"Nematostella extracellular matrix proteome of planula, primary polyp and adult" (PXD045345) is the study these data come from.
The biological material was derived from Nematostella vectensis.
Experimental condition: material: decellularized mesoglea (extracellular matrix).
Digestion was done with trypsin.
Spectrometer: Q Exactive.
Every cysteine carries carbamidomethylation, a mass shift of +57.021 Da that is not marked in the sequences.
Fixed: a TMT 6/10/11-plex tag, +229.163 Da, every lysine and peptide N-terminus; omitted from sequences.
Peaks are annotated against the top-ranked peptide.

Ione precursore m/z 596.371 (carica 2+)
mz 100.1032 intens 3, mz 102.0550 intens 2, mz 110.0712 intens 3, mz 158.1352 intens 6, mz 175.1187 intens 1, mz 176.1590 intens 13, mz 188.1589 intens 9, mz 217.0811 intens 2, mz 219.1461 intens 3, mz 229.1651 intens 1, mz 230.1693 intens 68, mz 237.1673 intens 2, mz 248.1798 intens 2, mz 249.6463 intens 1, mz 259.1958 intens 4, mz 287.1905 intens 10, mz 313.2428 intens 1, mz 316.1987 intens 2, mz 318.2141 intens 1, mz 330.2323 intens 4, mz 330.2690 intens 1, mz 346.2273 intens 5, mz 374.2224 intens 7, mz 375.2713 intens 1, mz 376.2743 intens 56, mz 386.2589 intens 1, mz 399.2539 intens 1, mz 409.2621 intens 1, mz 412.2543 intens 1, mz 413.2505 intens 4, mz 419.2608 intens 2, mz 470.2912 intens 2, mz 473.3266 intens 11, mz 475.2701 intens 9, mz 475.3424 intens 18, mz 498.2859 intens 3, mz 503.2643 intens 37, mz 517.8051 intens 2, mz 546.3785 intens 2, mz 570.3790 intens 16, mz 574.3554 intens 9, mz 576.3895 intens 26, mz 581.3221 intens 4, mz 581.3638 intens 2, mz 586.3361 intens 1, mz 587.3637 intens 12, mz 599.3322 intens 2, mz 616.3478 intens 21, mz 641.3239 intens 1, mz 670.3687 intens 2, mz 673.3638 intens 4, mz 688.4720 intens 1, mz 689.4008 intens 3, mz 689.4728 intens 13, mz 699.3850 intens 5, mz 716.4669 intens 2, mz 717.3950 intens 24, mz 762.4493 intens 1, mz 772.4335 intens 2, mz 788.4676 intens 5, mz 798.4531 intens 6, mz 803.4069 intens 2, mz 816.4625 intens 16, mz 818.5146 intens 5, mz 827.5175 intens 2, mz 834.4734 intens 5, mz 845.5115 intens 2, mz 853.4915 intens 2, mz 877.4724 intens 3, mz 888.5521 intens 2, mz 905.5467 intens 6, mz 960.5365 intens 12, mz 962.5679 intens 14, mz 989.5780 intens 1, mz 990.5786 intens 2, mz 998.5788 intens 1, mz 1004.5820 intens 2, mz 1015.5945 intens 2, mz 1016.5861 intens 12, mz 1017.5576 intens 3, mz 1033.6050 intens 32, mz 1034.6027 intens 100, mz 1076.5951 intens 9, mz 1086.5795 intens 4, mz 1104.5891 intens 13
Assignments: 376.27 y1 +K; 475.34 y2 +V; 576.39 y3 +T; 689.47 y4 +I; 818.51 y5 +E; 905.55 y6 +S; 287.19 b1 +G; 374.22 b2 +S; 503.26 b3 +E; 616.35 b4 +I; 717.40 b5 +T; 816.46 b6 +V; 699.39 b5-H2O; 798.45 b6-H2O; 259.20 a1; 346.23 a2; 475.27 a3; 689.40 a5; 788.47 a6; 587.36 p-H2O(2+); 102.06 E immonium; 230.17 whole tag
Leading candidate: GSEITVK
ID confidence: 99%
Modifications: only the fixed ones; Calculated mass: 1190.7276 Da; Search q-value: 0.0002; Source protein: protein-tyrosine-phosphatase (NEMVEDRAFT_v1g205787, A7S2I3); Species: Nematostella vectensis; Precursor neutral mass: 1190.727 Da; Order not fixed by the main ion series: none